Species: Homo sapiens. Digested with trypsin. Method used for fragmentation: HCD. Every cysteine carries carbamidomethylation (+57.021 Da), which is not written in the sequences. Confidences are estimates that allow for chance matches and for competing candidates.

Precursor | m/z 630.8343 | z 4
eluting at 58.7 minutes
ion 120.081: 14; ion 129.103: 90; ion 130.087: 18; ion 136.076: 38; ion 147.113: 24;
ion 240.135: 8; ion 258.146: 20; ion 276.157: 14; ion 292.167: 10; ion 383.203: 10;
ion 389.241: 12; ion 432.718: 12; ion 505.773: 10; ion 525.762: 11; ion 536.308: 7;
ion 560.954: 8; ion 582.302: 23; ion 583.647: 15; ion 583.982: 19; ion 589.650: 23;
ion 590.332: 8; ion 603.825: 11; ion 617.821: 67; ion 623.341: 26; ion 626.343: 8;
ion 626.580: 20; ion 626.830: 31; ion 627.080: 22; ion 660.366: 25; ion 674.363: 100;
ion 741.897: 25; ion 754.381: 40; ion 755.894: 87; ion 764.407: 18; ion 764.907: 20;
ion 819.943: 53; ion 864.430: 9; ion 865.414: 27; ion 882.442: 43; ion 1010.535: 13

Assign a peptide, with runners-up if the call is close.
1. RPENRSFYLALYKQMSFLEK, firm, 99%

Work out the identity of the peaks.
120.08 (imm(F)), 129.10 (y1-H2O), 130.09 (y1-NH3), 136.08 (imm(Y)), 147.11 (y1), 258.15 (y2-H2O), 276.16 (y2), 292.17 (internal-YK), 383.20 (b3), 389.24 (y3), 432.72 (y7-H2O²⁺), 505.77 (y8²⁺), 525.76 (b8²⁺), 536.31 (y4), 582.30 (b9²⁺), 589.65 (b14³⁺), 617.82 (b10²⁺), 623.34 (y5), 626.58 (precursor-NH3⁴⁺), 626.83 (precursor-NH3⁴⁺ isotope), 627.08 (precursor-NH3⁴⁺ 2nd isotope), 674.36 (b11²⁺), 754.38 (y6), 755.89 (b12²⁺), 819.94 (b13²⁺), 864.43 (y7-H2O), 865.41 (y7-NH3), 882.44 (y7), 1010.54 (y8)